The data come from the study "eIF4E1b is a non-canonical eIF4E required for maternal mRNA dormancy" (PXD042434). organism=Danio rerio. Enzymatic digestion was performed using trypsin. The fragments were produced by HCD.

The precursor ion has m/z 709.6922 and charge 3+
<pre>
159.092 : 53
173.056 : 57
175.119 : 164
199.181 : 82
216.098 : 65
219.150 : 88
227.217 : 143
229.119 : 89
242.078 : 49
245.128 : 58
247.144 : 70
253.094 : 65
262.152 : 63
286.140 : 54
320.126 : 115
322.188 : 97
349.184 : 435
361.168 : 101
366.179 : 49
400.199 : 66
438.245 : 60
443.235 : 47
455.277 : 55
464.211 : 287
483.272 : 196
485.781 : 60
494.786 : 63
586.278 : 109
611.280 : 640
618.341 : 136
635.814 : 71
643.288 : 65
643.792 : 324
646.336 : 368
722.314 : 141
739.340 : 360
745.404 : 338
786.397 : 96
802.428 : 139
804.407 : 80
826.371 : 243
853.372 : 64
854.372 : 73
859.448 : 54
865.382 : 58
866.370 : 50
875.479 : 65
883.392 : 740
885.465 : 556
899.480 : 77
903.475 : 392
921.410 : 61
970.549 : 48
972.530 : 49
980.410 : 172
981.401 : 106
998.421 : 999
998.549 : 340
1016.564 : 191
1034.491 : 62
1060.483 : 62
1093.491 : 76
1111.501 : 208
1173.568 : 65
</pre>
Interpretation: VFVHYVGTLLDGSQFDSSR
Certainty: high, 99%
Mass error: +5.4 ppm
Intensity explained: 79%
Bonds covered: 16 of 18
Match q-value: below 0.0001
Protein match: peptidylprolyl isomerase (fkbp4, F8W2D1)
Position in protein: 48-66
Precursor neutral mass: 2126.055 Da
Residues the ladder does not order: V1-F2, V3-H4
Assignments: 175.119 = y1, 262.152 = y2, 349.184 = y3, 464.211 = y4, 611.280 = y5, 739.340 = y6, 826.371 = y7, 883.392 = y8, 998.421 = y9, 1111.501 = y10, 247.144 = b2, 483.272 = b4, 646.336 = b5, 745.404 = b6, 802.428 = b7, 903.475 = b8, 1016.564 = b9, 245.128 = y2-NH3, 722.314 = y6-NH3, 361.168 = y6-H2O++, 865.382 = y8-H2O, 866.370 = y8-NH3, 980.410 = y9-H2O, 981.401 = y9-NH3, 1093.491 = y10-H2O, 885.465 = b8-H2O, 443.235 = b8-H2O++, 998.549 = b9-H2O, 219.150 = a2, 455.277 = a4, 618.341 = a5, 875.479 = a8, 173.056 = int(DG), 216.098 = int(SQ), 229.119 = int(LD), 286.140 = int(LDG), 400.199 = int(VHY)